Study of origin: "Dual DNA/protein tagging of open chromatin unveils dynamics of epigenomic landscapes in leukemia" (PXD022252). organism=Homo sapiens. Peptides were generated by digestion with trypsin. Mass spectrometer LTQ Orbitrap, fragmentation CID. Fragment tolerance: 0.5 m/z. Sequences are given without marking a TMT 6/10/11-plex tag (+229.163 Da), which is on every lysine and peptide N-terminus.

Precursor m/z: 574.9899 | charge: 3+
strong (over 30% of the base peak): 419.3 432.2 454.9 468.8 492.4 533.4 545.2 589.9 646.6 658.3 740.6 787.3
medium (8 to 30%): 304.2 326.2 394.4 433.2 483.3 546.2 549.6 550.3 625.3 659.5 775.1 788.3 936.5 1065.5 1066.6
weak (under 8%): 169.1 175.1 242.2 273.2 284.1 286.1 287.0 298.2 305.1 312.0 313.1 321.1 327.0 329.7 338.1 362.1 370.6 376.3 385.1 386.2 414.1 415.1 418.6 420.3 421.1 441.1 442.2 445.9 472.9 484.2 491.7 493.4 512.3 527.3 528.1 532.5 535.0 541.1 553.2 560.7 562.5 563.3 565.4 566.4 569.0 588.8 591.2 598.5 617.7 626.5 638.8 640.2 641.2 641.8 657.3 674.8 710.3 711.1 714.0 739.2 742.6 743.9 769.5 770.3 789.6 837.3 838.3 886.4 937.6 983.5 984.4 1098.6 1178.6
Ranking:
1. PQGLDPVEILQER	99%
Modifications: only the fixed ones
Formula: C73[13C]4H128N19[15N]O24
Matched intensity: 84%
Cleavages seen: 10 of 12
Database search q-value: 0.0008
Organism: Homo sapiens
Order not shown by the fragments: P1-G3
Fragment assignments:
304.2: y2
432.2: y3
545.2: y4
658.3: y5
329.7: y5++
787.3: y6
394.4: y6++
886.4: y7
983.5: y8
492.4: y8++
1098.6: y9
549.6: y9++
512.3: b3
625.3: b4
740.6: b5
837.3: b6
419.3: b6++
936.5: b7
468.8: b7++
1065.5: b8
533.4: b8++
1178.6: b9
589.9: b9++
646.6: b10++
710.3: b11++
775.1: b12++
286.1: y2-H2O
414.1: y3-H2O
527.3: y4-H2O
770.3: y6-NH3
483.3: y8-H2O++
433.2: y3 M+1
546.2: y4 M+1
626.5: b4 M+1
659.5: y5 M+1
788.3: y6 M+1
838.3: b6 M+1
937.6: b7 M+1
1066.6: b8 M+1